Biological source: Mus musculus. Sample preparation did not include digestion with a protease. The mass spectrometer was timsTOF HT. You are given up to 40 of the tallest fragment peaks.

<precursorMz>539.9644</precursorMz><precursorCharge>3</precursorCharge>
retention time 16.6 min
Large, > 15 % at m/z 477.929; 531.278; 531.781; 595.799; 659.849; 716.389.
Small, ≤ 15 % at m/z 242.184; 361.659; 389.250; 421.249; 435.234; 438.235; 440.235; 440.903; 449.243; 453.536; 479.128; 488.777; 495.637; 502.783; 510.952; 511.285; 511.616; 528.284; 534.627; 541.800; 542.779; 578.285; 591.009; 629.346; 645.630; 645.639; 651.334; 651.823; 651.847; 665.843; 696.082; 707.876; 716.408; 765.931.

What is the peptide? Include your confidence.
SVIKEWGTGRDTLR (confidence 99%)

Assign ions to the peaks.
int IK = 242.184 | y3 = 389.250 | y8 2+ = 438.235 | y11 3+ = 440.235 | y12 3+ = 477.929 | y13 3+ = 510.952 | y13 3+ isotope = 511.285 | y13 3+ 2nd isotope = 511.616 | y9 2+ = 531.278 | y9 2+ isotope = 531.781 | y10 2+ = 595.799 | y11-NH3 2+ = 651.334 | y11 2+ = 659.849 | b12 2+ = 665.843 | y12-NH3 2+ = 707.876 | y12 2+ = 716.389 | y13 2+ = 765.931